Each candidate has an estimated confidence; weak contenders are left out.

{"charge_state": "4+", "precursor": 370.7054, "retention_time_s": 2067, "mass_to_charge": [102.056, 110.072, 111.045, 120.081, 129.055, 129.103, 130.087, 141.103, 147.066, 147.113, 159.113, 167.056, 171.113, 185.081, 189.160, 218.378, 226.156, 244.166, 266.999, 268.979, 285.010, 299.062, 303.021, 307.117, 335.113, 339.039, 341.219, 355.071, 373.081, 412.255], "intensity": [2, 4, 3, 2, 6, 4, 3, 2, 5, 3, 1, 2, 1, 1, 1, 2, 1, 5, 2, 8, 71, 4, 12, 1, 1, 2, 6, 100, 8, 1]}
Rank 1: LM[Oxidation]HK[GG]LSVEAPPK 0.90
Modifications: oxidation on M2 and a diglycine remnant of ubiquitin on K4; Formula: C65H110N18O19S; Calculated monoisotopic mass: 1478.7915 Da; Error: +0.6 ppm; Matched intensity: 12%; Backbone bonds with an ion: 4 of 11; Protein match: IST1 homolog (IST1, P53990); Protein positions: 148-159; Protein's organism: Homo sapiens; Order not shown by the fragments: L1-E8
Fragment matches:
  341.219 y3
  244.166 y2
  129.103 y1-H2O
  110.072 imm. H
  147.113 y1
  130.087 y1-NH3
  102.056 imm. E
  171.113 y3²⁺
  226.156 y2-H2O
  412.255 y4

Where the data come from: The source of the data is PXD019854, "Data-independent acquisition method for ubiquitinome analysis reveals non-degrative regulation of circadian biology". Organism: Homo sapiens. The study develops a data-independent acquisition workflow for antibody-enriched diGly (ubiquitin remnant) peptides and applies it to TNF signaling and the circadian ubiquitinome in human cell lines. Proteolysis was carried out with trypsin. Acquired on Q Exactive with HCD.